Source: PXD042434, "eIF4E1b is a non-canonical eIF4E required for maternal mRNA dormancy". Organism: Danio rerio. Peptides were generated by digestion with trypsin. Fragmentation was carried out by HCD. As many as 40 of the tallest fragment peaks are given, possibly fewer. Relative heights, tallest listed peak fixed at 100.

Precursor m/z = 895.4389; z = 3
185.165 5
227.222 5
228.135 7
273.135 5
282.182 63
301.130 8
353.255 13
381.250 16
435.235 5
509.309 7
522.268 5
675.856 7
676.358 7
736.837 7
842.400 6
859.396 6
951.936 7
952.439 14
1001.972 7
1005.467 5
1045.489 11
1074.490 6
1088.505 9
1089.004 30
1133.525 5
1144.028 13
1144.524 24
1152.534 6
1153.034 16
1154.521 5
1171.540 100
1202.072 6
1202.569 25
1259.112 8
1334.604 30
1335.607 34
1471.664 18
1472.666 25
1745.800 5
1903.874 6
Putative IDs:
#1 PAIVQSSVGTSSVHYPSQSSYSPYR (probable)
Mods: none
Error: +2.6 ppm
Bond coverage: 11 of 24
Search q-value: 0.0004
Precursor neutral mass: 2683.295 Da
Termini: one end was not made by the enzyme
Fragment matches: 228.14 internal VQ | 273.14 internal HY-28 | 282.18 b3 | 301.13 internal HY | 353.26 a4 | 381.25 b4 | 435.24 y3 | 509.31 b5 | 522.27 y4 | 675.86 b14(2+) | 676.36 b14(2+)+i | 859.40 y7 | 951.94 y17(2+) | 952.44 y17(2+)+i | 1074.49 y9 | 1088.51 y20(2+) | 1144.03 y21-17(2+) | 1144.52 y21-17(2+)+i | 1152.53 y21(2+) | 1154.52 y10-17 | 1171.54 y10 | 1202.07 y22(2+) | 1334.60 y11 | 1335.61 y11+i | 1471.66 y12 | 1472.67 y12+i